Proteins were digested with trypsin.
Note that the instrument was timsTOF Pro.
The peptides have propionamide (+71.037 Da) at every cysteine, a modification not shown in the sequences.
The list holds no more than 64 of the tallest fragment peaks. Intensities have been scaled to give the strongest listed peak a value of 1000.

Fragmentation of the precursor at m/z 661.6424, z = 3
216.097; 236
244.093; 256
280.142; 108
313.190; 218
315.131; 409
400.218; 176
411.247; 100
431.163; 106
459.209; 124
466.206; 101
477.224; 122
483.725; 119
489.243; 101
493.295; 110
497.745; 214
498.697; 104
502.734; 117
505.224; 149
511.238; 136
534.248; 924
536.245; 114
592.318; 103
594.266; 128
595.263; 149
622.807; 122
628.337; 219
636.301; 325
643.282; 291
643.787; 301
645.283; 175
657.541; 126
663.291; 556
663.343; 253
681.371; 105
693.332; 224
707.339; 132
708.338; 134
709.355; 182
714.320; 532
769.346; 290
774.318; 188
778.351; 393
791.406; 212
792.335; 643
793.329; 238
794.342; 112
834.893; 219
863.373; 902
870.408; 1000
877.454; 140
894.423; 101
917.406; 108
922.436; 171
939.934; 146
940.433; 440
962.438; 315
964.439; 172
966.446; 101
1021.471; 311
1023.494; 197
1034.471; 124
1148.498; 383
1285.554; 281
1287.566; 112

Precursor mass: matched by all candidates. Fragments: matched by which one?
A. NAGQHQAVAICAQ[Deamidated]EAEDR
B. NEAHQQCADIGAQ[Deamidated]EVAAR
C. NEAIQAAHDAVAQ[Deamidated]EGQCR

Final answer: C, NEAIQAAHDAVAQ[Deamidated]EGQCR. Matched ions (b and y): 0 for A, 4 for B and 17 for C.

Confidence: almost certain
Annotation: 477.224: y3, 534.248: y4, 663.291: y5, 792.335: y6, 863.373: y7, 962.438: y8, 1148.498: y10, 1285.554: y11, 643.282: y11(2+), 714.320: y13(2+), 778.351: y14(2+), 834.893: y15(2+), 870.408: y16(2+), 244.093: b2, 315.131: b3, 1021.471: b10, 511.238: b10(2+), 645.283: y5-H2O, 774.318: y6-H2O, 769.346: y14-H2O(2+), 502.734: b10-NH3(2+), 216.097: a2, 280.142: internal AAH, 313.190: internal AIQ, 643.787: y11(2+)+i